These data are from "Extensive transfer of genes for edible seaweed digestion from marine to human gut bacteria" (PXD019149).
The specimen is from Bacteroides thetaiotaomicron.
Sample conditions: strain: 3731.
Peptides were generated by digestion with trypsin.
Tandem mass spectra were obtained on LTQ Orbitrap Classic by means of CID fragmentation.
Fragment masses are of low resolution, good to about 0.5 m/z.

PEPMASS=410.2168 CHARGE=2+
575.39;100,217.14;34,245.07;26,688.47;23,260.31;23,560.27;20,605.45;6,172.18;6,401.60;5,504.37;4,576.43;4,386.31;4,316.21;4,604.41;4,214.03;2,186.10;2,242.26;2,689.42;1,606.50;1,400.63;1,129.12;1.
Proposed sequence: MLAEDLK
P(correct): 0.98
Formula: C35H62N8O12S
Monoisotopic mass: 818.4208 Da
Intensity explained: 88%
Protein's organism: Bacteroides thetaiotaomicron
Identified fragments:
575.39: y5
217.14: a2
245.07: b2
688.47: y6
260.31: y2
560.27: b5
504.37: y4
576.43: y5 13C
316.21: b3
242.26: y2-H2O
689.42: y6 13C